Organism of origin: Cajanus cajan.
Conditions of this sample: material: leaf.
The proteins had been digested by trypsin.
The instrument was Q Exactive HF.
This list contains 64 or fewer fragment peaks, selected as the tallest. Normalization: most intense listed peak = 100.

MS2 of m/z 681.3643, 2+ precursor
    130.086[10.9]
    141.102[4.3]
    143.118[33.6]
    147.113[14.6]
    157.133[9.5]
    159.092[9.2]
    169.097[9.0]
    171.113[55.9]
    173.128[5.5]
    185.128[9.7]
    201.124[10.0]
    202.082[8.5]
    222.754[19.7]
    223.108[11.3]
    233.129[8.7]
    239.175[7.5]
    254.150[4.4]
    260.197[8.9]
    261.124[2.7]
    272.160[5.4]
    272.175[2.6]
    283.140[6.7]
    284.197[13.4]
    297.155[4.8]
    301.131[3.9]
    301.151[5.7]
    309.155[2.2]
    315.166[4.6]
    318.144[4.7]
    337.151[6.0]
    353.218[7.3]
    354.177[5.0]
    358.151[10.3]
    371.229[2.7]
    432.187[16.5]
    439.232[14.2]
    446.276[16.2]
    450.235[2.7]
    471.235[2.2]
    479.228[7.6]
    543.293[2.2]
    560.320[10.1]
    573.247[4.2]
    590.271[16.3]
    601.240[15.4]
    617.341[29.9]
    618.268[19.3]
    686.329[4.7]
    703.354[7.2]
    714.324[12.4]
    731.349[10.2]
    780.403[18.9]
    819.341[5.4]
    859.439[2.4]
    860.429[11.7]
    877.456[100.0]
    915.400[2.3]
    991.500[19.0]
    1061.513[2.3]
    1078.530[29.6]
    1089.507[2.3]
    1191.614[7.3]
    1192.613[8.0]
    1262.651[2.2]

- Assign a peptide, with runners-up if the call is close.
  VALSNPYGNWIK (0.99)

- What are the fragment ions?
  - 877.456: y7+
- 171.113: b2+
- 143.118: a2+
- 617.341: y5+
- 1078.530: y9+
- 618.268: internal-PYGNW
- 991.500: y8+
- 780.403: y6+
- 432.187: internal-NPYG
- 446.276: y3+
- 147.113: y1+
- 439.232: y7++
- 284.197: b3+
- 860.429: y7-NH3+
- 130.086: y1-NH3+
- 358.151: internal-GNW
- 731.349: internal-PYGNWI
- 560.320: y4+
- 201.124: internal-LS
- 185.128: internal-AL
- 157.133: internal-AL-CO
- 159.092: imm(W)
- 260.197: y2+
- 233.129: internal-PY-CO
- 202.082: internal-SN
- 1192.613: y10+ isotope
- 353.218: b4-H2O+
- 1191.614: y10+
- 173.128: internal-LS-CO
- 272.160: internal-ALS
- 297.155: internal-LSN-H2O
- 318.144: internal-PYG
- 315.166: internal-LSN
- 254.150: internal-ALS-H2O
- 301.131: internal-NW
- 371.229: b4+
- 261.124: internal-PY
- 1061.513: y9-NH3+
- 471.235: internal-GNWI
- 1262.651: y11+
- 543.293: y4-NH3+

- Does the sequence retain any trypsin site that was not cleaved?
  Zero missed sites.